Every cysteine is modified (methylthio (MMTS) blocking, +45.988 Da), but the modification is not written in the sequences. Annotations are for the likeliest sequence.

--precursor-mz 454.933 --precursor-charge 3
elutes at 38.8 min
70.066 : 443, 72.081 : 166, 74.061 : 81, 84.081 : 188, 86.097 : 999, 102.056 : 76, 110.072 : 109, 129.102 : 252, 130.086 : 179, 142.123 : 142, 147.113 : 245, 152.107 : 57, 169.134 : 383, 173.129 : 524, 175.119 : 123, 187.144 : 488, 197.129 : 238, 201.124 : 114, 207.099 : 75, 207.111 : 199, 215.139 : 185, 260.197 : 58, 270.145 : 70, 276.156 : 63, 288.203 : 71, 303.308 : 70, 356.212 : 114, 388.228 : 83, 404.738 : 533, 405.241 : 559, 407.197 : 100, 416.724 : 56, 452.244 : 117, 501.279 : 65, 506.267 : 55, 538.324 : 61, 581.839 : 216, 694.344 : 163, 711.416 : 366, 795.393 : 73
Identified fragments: 147.113 y1, 74.061 y1²⁺, 260.197 y2, 538.324 y10²⁺, 581.839 y11²⁺, 388.228 y11³⁺, 201.124 b2, 416.724 b8²⁺, 129.102 y1-H2O, 130.086 y1-NH3, 270.145 b3-H2O, 173.129 a2, 70.066 immonium P, 72.081 immonium V, 84.081 immonium K-NH3, 86.097 immonium L/I, 110.072 immonium H
Top candidate: SLSHRPGPTVALK
Posterior probability: 0.90
Modifications: none; Backbone bonds with an ion: 5 of 12; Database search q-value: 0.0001; Protein match: Uncharacterized protein C6orf132 homolog (Q91Z58); Location: 482-494

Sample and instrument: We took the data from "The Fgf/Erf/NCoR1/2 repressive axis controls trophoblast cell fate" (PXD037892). The specimen is from Mus musculus. Experimental condition: strain: TSGFP trophoblast stem cell line; material: trophoblast stem cells; genotype: Tbl1x-3xFlag overexpression; treatment: PD0325901; dose: 3 µM; extract: anti-FLAG co-immunoprecipitation of nuclear extract, on-bead digest; method: Q Exactive HF. Digestion of the proteins employed trypsin. The technique used to fragment the peptides was HCD.